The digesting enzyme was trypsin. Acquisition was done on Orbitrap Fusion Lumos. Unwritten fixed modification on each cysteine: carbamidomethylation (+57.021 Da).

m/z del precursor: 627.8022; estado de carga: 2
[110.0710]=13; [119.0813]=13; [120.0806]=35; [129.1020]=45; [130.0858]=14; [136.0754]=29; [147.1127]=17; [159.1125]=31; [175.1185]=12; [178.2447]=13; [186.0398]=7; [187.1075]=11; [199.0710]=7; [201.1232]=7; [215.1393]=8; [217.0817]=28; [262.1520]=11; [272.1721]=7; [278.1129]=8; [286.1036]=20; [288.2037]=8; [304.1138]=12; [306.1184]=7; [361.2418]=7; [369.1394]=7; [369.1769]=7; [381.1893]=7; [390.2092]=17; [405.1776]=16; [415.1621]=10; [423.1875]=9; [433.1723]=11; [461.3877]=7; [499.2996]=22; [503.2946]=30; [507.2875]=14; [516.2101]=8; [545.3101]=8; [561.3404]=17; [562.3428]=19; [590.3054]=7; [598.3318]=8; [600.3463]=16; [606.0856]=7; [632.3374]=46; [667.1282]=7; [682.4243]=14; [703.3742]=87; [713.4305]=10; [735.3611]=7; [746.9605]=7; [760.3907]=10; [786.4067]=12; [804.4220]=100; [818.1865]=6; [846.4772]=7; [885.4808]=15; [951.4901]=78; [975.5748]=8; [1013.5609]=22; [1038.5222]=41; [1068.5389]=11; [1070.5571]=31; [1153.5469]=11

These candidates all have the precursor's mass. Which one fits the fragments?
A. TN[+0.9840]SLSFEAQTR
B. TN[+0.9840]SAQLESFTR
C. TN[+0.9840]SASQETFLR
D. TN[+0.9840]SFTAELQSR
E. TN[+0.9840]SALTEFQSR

Best fit: D

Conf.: very strong, 99%
Identified fragments: {"y1+": 175.1185, "y2+": 262.1520, "y3+": 390.2092, "y4+": 503.2946, "y5+": 632.3374, "y6+": 703.3742, "y7+": 804.4220, "y8+": 951.4901, "y9+": 1038.5222, "y10+": 1153.5469, "b2+": 217.0817, "b3+": 304.1138, "y7-H2O+": 786.4067, "b2-H2O+": 199.0710, "b3-H2O+": 286.1036, "b4-H2O+": 433.1723, "F immonium": 120.0806}